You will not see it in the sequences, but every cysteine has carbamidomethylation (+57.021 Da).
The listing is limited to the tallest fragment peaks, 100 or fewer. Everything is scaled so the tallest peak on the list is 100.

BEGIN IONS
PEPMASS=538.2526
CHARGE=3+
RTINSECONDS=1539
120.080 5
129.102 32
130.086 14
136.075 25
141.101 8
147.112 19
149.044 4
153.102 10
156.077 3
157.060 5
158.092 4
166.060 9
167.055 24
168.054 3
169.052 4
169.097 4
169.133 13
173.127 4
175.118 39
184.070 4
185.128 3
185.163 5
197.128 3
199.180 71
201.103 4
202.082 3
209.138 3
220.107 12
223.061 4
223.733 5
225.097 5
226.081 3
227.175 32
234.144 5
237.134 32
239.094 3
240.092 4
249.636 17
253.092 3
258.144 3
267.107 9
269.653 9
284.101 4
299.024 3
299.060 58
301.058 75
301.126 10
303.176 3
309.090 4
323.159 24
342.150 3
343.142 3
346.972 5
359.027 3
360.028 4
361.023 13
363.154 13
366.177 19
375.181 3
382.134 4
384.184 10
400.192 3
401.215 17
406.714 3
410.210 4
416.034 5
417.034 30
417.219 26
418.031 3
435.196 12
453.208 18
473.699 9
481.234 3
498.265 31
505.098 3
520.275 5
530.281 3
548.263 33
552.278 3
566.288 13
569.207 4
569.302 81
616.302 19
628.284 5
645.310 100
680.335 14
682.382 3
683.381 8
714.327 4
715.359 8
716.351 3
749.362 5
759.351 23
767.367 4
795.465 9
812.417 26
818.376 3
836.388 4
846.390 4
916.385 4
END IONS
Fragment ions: 175.118 y1 +R; 303.176 y2 +Q; 417.219 y3 +N; 548.263 y4 +M; 645.310 y5 +P; 323.159 y5(2+); 759.351 y6 +N; 846.390 y7 +S; 237.134 b2 +VH; 366.177 b3 +E; 453.208 b4 +S; 566.288 b5 +I; 680.335 b6 +N; 767.367 b7 +S; 384.184 b7(2+); 158.092 y1-NH3; 400.192 y3-NH3; 628.284 y5-NH3; 916.385 y8-NH3; 435.196 b4-H2O; 749.362 b7-H2O; 375.181 b7-H2O(2+); 836.388 b8-H2O; 209.138 a2; 343.142 int(NPM)
Peptide call: VHESINSSNPMNQR
Reliability: 99%
Chemical formula: C64H105N23O24S | Theoretical neutral mass: 1611.7424 Da | Mass error: -4.0 ppm | Explained intensity: 32% | Bonds covered: 12 of 13 | Protein match: Meiosis-specific coiled-coil domain-containing protein MEIOC (Meioc, A2AG06) | Position in protein: 946-959 | Order taken from the database: V1-H2

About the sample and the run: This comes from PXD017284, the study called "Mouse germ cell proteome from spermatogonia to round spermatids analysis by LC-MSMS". Taxonomy: Mus musculus. The protease used was trypsin. The fragmentation method was HCD, and the measurements were made on Q Exactive HF.